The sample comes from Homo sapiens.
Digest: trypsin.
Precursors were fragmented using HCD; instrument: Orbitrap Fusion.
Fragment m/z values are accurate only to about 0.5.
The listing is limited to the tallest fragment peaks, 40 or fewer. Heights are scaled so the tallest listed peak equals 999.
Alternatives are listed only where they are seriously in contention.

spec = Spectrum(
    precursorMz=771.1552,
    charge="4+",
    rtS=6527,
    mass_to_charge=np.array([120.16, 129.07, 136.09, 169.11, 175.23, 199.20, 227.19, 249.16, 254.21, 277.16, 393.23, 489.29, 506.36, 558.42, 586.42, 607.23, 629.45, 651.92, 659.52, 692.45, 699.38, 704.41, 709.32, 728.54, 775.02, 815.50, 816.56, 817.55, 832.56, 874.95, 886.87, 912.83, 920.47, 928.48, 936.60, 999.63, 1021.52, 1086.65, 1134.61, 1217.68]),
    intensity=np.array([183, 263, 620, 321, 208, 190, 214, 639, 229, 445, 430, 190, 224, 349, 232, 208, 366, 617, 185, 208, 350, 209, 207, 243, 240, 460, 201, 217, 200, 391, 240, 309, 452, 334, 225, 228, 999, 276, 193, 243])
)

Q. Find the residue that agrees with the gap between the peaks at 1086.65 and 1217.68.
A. The difference is 131.03, which corresponds to methionine (M), residue mass 131.04.

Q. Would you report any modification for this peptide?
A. No reportable modification.

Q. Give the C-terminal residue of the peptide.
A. Arginine, i.e. R.

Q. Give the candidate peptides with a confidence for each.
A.
1. IYFPIRDSWNAGIMTVMSALSVAPSKAR (99%)

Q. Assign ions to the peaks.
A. y1 = 175.23; y5 = 558.42; y6 = 629.45; y7 = 728.54; y8 = 815.50; y9 = 928.48; y10 = 999.63; y11 = 1086.65; y12 = 1217.68; y14^2 = 709.32; y15^2 = 775.02; b2 = 277.16; a2 = 249.16; immonium F = 120.16; immonium Y = 136.09; y8 M+1 = 816.56

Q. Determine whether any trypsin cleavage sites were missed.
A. n = 2; after R6 and K26.

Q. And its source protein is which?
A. MICOS complex subunit MIC13 (MICOS13, Q5XKP0), residues 76 to 103.